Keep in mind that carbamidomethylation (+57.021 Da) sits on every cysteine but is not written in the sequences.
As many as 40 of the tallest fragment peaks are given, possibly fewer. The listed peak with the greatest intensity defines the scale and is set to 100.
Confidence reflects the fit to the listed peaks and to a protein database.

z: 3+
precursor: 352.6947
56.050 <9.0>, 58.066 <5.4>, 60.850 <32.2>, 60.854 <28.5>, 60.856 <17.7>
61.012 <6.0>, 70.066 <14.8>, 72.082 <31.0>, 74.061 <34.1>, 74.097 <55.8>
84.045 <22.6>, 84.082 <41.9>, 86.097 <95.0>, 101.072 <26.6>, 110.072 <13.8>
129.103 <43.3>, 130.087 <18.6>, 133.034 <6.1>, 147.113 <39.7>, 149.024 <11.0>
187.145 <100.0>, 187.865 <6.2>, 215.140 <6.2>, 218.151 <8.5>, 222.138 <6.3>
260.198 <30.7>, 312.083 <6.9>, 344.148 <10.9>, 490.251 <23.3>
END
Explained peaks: nothing assigned
Peptide call: no reliable match

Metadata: Sample from Mus musculus. Experimental condition: material: testis; genotype: wild type; extract: PDCD5 immunoprecipitate. The digesting enzyme was trypsin. Data acquired on Q Exactive Plus. The software merged each recognised isotope cluster into one peak at charge 1.